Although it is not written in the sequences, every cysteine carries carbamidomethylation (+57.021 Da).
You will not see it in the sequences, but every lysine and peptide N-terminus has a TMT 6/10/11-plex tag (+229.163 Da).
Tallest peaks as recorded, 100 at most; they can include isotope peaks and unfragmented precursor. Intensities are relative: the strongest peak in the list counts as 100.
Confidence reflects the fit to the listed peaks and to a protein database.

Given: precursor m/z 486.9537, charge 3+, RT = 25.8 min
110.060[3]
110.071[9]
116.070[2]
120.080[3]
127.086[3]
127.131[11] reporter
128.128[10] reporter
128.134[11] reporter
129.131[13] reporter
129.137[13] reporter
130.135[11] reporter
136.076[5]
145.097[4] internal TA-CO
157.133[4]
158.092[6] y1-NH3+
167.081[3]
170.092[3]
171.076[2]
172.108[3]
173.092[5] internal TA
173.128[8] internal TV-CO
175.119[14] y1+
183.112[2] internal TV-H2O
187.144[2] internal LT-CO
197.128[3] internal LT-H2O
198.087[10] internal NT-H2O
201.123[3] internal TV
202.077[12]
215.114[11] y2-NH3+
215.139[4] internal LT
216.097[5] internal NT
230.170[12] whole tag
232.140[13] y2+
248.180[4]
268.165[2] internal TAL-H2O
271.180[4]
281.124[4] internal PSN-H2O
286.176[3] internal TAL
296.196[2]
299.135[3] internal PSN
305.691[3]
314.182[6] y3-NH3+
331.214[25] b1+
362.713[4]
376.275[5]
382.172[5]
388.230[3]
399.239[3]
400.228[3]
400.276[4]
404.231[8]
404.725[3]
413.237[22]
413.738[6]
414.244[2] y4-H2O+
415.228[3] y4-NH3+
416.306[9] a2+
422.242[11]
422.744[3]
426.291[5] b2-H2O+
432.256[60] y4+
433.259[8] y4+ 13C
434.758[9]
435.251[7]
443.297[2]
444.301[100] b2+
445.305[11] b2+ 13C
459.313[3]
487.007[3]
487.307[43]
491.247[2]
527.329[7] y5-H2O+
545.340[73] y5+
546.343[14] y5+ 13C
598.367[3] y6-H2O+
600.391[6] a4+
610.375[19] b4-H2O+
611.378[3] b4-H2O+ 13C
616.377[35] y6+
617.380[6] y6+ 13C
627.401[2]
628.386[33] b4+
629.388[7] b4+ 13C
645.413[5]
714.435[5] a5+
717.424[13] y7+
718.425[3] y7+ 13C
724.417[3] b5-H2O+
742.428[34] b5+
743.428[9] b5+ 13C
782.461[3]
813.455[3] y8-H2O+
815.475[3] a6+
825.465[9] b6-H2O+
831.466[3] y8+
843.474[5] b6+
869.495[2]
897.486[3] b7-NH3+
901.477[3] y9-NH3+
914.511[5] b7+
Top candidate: TLPSNTALTVGR
Match confidence: secure, 99%
Mods: only the fixed ones
Molecular formula: C60[13C]4H112N17[15N]O20
Theoretical neutral mass: 1457.8405 Da
Precursor mass error: -0.8 ppm
Backbone bonds with an ion: 9 of 11
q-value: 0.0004
Source protein: Isoleucine--tRNA ligase (ileS, A0AAD0YX32)
Location: 241-252

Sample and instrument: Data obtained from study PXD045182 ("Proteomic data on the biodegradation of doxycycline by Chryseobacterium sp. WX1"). The biological material was derived from Chryseobacterium sp. P567. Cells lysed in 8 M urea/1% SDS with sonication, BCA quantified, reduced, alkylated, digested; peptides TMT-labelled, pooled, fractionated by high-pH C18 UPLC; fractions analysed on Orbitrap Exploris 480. The sample: strain: WX1; material: cells; time: 24 h; medium: doxycycline degradation medium. Enzyme: trypsin. The measurements used Orbitrap Exploris 480 as the mass spectrometer and HCD for fragmentation.